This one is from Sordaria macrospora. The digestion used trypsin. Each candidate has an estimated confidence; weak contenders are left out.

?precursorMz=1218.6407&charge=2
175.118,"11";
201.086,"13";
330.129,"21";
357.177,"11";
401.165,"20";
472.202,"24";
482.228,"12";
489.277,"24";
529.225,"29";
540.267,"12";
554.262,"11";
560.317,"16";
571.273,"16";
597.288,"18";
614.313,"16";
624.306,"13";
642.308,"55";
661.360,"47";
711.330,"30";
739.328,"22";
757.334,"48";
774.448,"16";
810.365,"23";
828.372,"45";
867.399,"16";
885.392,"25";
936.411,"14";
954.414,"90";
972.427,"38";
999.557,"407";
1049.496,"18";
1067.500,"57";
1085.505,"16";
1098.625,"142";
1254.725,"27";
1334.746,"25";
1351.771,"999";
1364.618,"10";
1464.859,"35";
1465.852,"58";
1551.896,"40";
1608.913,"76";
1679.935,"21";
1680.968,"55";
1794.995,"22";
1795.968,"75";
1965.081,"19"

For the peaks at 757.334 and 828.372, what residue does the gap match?
The separation is 71.038, consistent with alanine (A) at residue mass 71.037.

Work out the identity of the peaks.
175.118 y1 +R; 489.277 y5; 560.317 y6 +A; 661.360 y7 +T; 774.448 y8 +I; 999.557 y10 +PQ; 1098.625 y11 +V; 1254.725 y13 +GV; 1351.771 y14 +P; 1464.859 y15 +I; 1551.896 y16 +S; 1608.913 y17 +G; 1679.935 y18 +A; 1794.995 y19 +D; 1965.081 y21 +GL; 401.165 b4; 472.202 b5 +A; 529.225 b6 +G; 642.308 b7 +L; 757.334 b8 +D; 828.372 b9 +A; 885.392 b10 +G; 972.427 b11 +S; 1085.505 b12 +I; 1334.746 y14-NH3; 624.306 b7-H2O; 739.328 b8-H2O; 810.365 b9-H2O; 867.399 b10-H2O; 954.414 b11-H2O; 1067.500 b12-H2O; 614.313 a7; 201.086 internal AE; 330.129 internal AEE; 357.177 internal AGLD; 1465.852 y15 M+1

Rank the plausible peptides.
AAEEAGLDAGSIPGVVPQITAGSGIR
Confidence: 99%

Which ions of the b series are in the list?
b4, b5, b6, b7, b8, b9, b10, b11 and b12.

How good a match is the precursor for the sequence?
The deviation from the calculated m/z of 1218.6401 is +0.5 ppm.

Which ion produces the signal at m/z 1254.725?
The ion at m/z 1254.725 is y13, corresponding to the last 13 residues (GVVPQITAGSGIR), charge 1+.